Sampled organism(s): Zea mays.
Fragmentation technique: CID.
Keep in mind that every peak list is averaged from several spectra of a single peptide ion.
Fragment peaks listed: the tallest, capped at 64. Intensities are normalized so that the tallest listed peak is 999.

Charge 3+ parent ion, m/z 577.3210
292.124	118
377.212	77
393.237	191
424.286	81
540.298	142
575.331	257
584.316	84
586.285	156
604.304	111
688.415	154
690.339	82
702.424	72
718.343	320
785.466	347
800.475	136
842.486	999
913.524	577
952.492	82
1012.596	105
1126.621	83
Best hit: SFGIGAANVAGPILESVK
Confidence: 90%
Modified residues: none
Monoisotopic mass: 1728.9410 Da
Matched intensity: 85%
Bond coverage: 8 of 17
Fragment assignments: 292.124 b3+, 393.237 y7++, 540.298 int. PILES, 575.331 y5+, 586.285 b7-H2O+, 604.304 b7+, 688.415 y6+, 690.339 a8+, 718.343 b8+, 785.466 y7+, 842.486 y8+, 913.524 y9+, 1012.596 y10+